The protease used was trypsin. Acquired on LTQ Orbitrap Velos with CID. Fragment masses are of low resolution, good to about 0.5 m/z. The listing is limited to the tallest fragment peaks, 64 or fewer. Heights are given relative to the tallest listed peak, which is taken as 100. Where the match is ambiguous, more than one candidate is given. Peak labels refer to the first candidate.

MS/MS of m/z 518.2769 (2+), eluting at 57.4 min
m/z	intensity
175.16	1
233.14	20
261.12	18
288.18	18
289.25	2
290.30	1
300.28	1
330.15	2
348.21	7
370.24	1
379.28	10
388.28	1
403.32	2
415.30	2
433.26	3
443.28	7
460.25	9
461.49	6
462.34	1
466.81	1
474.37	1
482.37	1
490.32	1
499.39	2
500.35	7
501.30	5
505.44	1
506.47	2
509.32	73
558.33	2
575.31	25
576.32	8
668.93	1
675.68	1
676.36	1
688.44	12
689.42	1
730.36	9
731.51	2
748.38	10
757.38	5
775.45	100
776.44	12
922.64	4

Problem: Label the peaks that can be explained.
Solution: 175.16 is y1, 233.14 is a2, 261.12 is b2, 288.18 is y2, 330.15 is b3-H2O, 348.21 is b3, 379.28 is y7-H2O++, 433.26 is a4, 460.25 is y4, 509.32 is prec-H2O++, 575.31 is y5, 688.44 is y6, 689.42 is y6 isotope, 730.36 is b7-H2O, 731.51 is b7-H2O isotope, 748.38 is b7, 757.38 is y7-H2O, 775.45 is y7, 776.44 is y7 isotope, 922.64 is y8

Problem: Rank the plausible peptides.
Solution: LFSLDGDIR
Est. probability: 0.99
Could also be: -

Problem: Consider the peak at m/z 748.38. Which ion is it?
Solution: It is b7 at m/z 748.38: the first 7 residues (LFSLDGD), charge 1+.

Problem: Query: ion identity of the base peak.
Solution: mz=775.45; ion=y7; description=the last 7 residues (SLDGDIR), charge 1+

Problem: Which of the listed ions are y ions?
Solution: y1, y2, y4, y5, y6, y7 and y8.